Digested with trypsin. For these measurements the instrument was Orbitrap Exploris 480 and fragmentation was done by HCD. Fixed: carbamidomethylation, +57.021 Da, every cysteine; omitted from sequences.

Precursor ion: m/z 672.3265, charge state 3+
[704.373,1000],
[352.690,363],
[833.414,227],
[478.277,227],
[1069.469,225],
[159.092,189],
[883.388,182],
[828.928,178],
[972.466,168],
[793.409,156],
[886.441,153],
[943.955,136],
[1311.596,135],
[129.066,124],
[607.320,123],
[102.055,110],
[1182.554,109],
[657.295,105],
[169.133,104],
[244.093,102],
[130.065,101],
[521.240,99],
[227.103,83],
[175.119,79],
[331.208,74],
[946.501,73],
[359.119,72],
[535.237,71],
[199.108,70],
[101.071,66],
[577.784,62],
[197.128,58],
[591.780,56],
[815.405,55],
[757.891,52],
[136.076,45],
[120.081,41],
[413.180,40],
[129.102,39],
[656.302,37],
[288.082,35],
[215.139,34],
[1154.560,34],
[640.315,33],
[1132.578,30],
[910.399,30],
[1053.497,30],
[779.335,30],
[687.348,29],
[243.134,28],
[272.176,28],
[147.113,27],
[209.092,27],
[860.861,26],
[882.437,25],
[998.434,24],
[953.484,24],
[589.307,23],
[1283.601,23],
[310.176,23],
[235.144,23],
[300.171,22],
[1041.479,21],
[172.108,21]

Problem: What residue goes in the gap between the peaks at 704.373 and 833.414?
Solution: The gap equals 129.041 and corresponds to glutamate (E), which has a residue mass of 129.043.

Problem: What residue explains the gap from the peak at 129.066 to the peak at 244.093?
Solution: With a residue mass of 115.027, aspartate (D) matches the gap of 115.027.

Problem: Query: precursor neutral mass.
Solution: The value is 2013.958 Da, the product of (m/z − 1.00728) and 3.

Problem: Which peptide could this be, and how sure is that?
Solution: AGDDAARPEWLEPEFGVR
Est. probability: 0.99
Could also be: none

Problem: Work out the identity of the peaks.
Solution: 175.119 = y1 +R | 331.208 = y3 +GV | 478.277 = y4 +F | 607.320 = y5 +E | 704.373 = y6 +P | 352.690 = y6 2+ | 833.414 = y7 +E | 946.501 = y8 +L | 1132.578 = y9 +W | 757.891 = y12 2+ +RPE | 793.409 = y13 2+ +A | 828.928 = y14 2+ +A | 886.441 = y15 2+ +D | 943.955 = y16 2+ +D | 972.466 = y17 2+ +G | 129.066 = b2 +AG | 244.093 = b3 +D | 359.119 = b4 +D | 657.295 = b7 +AAR | 883.388 = b9 +PE | 1069.469 = b10 +W | 535.237 = b10 2+ | 1182.554 = b11 +L | 591.780 = b11 2+ | 1311.596 = b12 +E | 656.302 = b12 2+ | 589.307 = y5-H2O | 687.348 = y6-NH3 | 815.405 = y7-H2O | 101.071 = a2 | 1041.479 = a10 | 1154.560 = a11 | 1283.601 = a12 | 199.108 = PE-CO internal | 209.092 = PE-H2O internal | 215.139 = LE-CO internal | 227.103 = PE internal | 243.134 = LE internal | 272.176 = WL-CO internal | 288.082 = GDD internal | 300.171 = WL internal | 413.180 = PEW internal | 102.055 = imm(E) | 120.081 = imm(F) | 159.092 = imm(W)

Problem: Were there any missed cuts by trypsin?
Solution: Missed cleavages: none.

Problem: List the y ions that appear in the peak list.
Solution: y1, y3, y4, y5, y6, y7, y8, y9, y12, y13, y14, y15, y16 and y17.

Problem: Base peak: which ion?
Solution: m/z 704.373 = y6; the last 6 residues (PEFGVR), charge 1+.